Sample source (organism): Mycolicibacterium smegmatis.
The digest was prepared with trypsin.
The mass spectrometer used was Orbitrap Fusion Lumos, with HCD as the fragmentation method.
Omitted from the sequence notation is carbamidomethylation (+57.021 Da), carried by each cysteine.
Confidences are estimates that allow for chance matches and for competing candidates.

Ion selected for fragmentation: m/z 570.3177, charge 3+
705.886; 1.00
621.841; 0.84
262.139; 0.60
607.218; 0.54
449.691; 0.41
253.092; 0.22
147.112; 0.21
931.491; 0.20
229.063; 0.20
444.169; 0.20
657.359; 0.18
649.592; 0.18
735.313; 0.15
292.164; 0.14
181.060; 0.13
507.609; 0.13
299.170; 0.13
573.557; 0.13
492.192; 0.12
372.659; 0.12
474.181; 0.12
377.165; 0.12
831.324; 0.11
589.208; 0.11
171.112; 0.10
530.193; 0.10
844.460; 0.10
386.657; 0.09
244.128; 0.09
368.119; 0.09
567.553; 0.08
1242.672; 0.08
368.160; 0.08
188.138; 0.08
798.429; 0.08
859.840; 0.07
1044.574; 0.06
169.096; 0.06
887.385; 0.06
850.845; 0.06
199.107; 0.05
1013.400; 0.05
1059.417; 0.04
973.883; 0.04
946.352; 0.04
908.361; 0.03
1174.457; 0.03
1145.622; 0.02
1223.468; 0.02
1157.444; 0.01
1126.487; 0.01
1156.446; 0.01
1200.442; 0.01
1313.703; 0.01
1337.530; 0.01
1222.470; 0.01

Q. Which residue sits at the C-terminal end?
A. Lysine, written K.

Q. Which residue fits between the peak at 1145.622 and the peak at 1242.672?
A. A residue mass of 97.053, that of proline (P), matches the observed gap of 97.050.

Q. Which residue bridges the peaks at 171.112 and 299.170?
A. The match is glutamine (Q): gap 128.058, residue mass 128.059.

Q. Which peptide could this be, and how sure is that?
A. LGQPAPTLSGGEAQRVK - 0.99

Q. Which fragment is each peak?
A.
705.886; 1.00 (y14++)
621.841; 0.84 (y12++)
262.139; 0.60 (unassigned)
607.218; 0.54 (unassigned)
449.691; 0.41 (unassigned)
253.092; 0.22 (unassigned)
147.112; 0.21 (y1)
931.491; 0.20 (y9)
229.063; 0.20 (unassigned)
444.169; 0.20 (unassigned)
657.359; 0.18 (y13++)
649.592; 0.18 (unassigned)
735.313; 0.15 (unassigned)
292.164; 0.14 (unassigned)
181.060; 0.13 (unassigned)
507.609; 0.13 (unassigned)
299.170; 0.13 (b3)
573.557; 0.13 (unassigned)
492.192; 0.12 (unassigned)
372.659; 0.12 (unassigned)
474.181; 0.12 (unassigned)
377.165; 0.12 (unassigned)
831.324; 0.11 (unassigned)
589.208; 0.11 (unassigned)
171.112; 0.10 (b2)
530.193; 0.10 (unassigned)
844.460; 0.10 (y8)
386.657; 0.09 (unassigned)
244.128; 0.09 (unassigned)
368.119; 0.09 (unassigned)
567.553; 0.08 (unassigned)
1242.672; 0.08 (y12)
368.160; 0.08 (unassigned)
188.138; 0.08 (unassigned)
798.429; 0.08 (y16++)
859.840; 0.07 (unassigned)
1044.574; 0.06 (y10)
169.096; 0.06 (unassigned)
887.385; 0.06 (unassigned)
850.845; 0.06 (unassigned)
199.107; 0.05 (unassigned)
1013.400; 0.05 (unassigned)
1059.417; 0.04 (unassigned)
973.883; 0.04 (unassigned)
946.352; 0.04 (unassigned)
908.361; 0.03 (unassigned)
1174.457; 0.03 (unassigned)
1145.622; 0.02 (y11)
1223.468; 0.02 (unassigned)
1157.444; 0.01 (unassigned)
1126.487; 0.01 (unassigned)
1156.446; 0.01 (unassigned)
1200.442; 0.01 (unassigned)
1313.703; 0.01 (y13)
1337.530; 0.01 (unassigned)
1222.470; 0.01 (unassigned)

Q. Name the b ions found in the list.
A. b2 and b3.

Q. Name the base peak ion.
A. The peak at m/z 705.886 is assigned to y14++, which represents the last 14 residues (PAPTLSGGEAQRVK), charge 2+.